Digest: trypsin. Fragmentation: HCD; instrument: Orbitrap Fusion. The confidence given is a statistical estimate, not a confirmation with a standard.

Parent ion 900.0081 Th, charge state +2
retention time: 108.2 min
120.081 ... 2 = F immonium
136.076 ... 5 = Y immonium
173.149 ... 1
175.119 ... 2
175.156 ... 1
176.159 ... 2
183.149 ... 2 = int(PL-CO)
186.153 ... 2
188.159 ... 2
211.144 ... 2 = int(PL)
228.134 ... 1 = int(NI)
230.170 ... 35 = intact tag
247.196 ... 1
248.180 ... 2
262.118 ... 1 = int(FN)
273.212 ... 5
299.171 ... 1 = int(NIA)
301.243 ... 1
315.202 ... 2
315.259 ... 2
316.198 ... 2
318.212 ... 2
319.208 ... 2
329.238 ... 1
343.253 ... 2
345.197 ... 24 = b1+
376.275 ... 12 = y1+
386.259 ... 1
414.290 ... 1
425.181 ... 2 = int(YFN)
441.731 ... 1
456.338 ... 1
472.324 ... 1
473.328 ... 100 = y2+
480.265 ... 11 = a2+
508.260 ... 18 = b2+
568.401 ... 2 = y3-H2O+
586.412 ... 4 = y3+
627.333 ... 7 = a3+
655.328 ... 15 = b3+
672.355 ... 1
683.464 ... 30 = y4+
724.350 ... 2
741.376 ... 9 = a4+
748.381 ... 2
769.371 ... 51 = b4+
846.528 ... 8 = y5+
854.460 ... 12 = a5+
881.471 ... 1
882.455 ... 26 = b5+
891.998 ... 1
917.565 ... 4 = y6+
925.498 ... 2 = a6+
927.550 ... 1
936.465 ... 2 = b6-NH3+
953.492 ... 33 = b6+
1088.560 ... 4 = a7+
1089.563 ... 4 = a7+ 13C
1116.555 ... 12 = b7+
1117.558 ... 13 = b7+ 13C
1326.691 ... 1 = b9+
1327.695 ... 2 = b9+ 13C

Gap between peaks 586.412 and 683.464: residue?
Observed difference: 97.052. Matching residue: proline (P). Residue mass: 97.053.

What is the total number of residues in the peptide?
11 amino acid residues.

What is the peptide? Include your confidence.
1. (tmt)-DYFNIAYPLPK(tmt) [very high]